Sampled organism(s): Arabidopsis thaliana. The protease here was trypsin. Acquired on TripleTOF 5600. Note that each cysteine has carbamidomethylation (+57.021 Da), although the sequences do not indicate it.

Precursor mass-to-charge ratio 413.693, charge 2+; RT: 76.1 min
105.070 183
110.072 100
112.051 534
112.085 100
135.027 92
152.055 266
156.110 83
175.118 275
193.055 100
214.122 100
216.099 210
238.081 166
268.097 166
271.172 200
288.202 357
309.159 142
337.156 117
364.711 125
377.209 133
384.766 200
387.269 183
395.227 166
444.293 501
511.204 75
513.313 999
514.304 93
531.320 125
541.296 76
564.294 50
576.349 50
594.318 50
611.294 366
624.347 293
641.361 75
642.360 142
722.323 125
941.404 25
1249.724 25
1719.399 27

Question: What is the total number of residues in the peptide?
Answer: It has 7 residues.

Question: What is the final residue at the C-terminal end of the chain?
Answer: R = arginine.

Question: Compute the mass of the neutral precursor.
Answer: The m/z less the proton mass (1.00728), all multiplied by 2, is 825.371 Da.

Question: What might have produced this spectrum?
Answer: SQS[+79.9663]GVLR, 0.99

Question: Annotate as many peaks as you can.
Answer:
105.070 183 none
110.072 100 none
112.051 534 none
112.085 100 Imm-R-NH3
135.027 92 none
152.055 266 none
156.110 83 none
175.118 275 y1
193.055 100 none
214.122 100 none
216.099 210 b2
238.081 166 none
268.097 166 none
271.172 200 y2-NH3
288.202 357 y2
309.159 142 none
337.156 117 none
364.711 125 p-H3PO4(2+)
377.209 133 none
384.766 200 none
387.269 183 y3
395.227 166 none
444.293 501 y4
511.204 75 none
513.313 999 y5-H3PO4
514.304 93 none
531.320 125 none
541.296 76 none
564.294 50 none
576.349 50 none
594.318 50 none
611.294 366 y5
624.347 293 none
641.361 75 y6-H3PO4
642.360 142 none
722.323 125 y6-NH3
941.404 25 none
1249.724 25 none
1719.399 27 none

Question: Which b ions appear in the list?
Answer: b2.

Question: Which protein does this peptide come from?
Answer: Polyadenylate-binding protein-interacting protein 10 (CID10, Q9SG10), residues 112 to 118; it is shared, with other genes numbering 1.

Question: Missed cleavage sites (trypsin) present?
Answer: Count: 0.